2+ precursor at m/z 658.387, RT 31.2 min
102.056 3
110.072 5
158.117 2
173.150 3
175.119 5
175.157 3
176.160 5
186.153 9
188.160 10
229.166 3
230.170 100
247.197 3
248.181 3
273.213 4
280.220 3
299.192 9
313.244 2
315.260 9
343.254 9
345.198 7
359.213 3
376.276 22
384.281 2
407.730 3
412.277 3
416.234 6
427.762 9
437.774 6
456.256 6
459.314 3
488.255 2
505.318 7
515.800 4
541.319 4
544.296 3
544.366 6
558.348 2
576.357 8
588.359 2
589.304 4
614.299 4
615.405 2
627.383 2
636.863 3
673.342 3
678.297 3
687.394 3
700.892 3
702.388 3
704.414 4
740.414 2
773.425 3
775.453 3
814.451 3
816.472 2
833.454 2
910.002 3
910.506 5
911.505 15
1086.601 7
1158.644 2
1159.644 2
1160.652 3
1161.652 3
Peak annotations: 376.276 [y1 +K[TMT6plex]], 505.318 [y2 +E], 576.357 [y3 +A], 704.414 [y4 +Q], 775.453 [y5 +A], 299.192 [b1 +[TMT6plex]-S[Dehydrated]], 412.277 [b2 +L], 541.319 [b3 +E], 740.414 [b5 +AQ], 558.348 [y3-H2O], 687.394 [y4-NH3], 384.281 [a2], 102.056 [imm(E)], 230.170 [tag ion]
First choice: [TMT6plex]-S[Dehydrated]LEAQAEK[TMT6plex]
Confidence: 0.85
PTMs: a TMT 6/10/11-plex tag on the N-terminus, dehydration on S1 and a TMT 6/10/11-plex tag on K8
Monoisotopic mass: 1314.7549 Da
Explained intensity: 44%
Cleavages seen: 7 of 7
Neutral mass: 1314.759 Da
Stretches of unproven order: none

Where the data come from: The sample comes from Mus musculus. Experimental condition: strain: C57BL/6 background; material: tibialis anterior muscle; health: mixed: healthy and Duchenne muscular dystrophy models; time: 16 weeks of age; multiplexed genotypes: wild type, mdx, mdx52 (3 mice each); fraction: IEF fraction 52. Protease used: trypsin. Instrument used: Q Exactive. Fragmentation used: HCD.